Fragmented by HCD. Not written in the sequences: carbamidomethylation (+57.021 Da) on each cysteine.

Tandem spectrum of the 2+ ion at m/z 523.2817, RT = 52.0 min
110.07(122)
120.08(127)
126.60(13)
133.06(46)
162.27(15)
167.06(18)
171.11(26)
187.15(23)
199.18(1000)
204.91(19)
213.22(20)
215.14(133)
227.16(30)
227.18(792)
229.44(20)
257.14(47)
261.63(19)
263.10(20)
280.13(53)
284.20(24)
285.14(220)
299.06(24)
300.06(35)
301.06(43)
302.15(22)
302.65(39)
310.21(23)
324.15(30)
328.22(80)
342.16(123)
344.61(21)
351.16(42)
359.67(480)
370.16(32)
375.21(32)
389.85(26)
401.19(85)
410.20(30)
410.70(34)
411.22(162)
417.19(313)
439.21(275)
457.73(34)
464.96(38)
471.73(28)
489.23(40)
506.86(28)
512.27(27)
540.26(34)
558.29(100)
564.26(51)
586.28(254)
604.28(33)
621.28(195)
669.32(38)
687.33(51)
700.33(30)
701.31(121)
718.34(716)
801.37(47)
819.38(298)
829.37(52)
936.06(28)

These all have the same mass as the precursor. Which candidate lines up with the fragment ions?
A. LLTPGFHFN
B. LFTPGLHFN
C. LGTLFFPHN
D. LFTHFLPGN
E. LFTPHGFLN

A, peptide LLTPGFHFN. Series b and y, matched ions: 11 for A, 3 for B, 2 for C, 1 for D and 1 for E.

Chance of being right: 99%
Peak annotations: 110.07 is imm H | 120.08 is imm F | 133.06 is y1 | 187.15 is internal LT-CO | 199.18 is a2 | 215.14 is internal LT | 227.18 is b2 | 257.14 is internal FH-CO | 263.10 is y2-NH3 | 280.13 is y2 | 285.14 is internal FH | 302.15 is internal PGF | 310.21 is b3-H2O | 328.22 is b3 | 342.16 is internal GFH | 351.16 is y6-NH3++ | 359.67 is y6++ | 401.19 is y7-H2O++ | 410.20 is y7++ | 417.19 is y3 | 439.21 is internal PGFH | 457.73 is y8-H2O++ | 489.23 is internal GFHF | 564.26 is y4 | 586.28 is internal PGFHF | 621.28 is y5 | 701.31 is y6-NH3 | 718.34 is y6 | 801.37 is y7-H2O | 819.38 is y7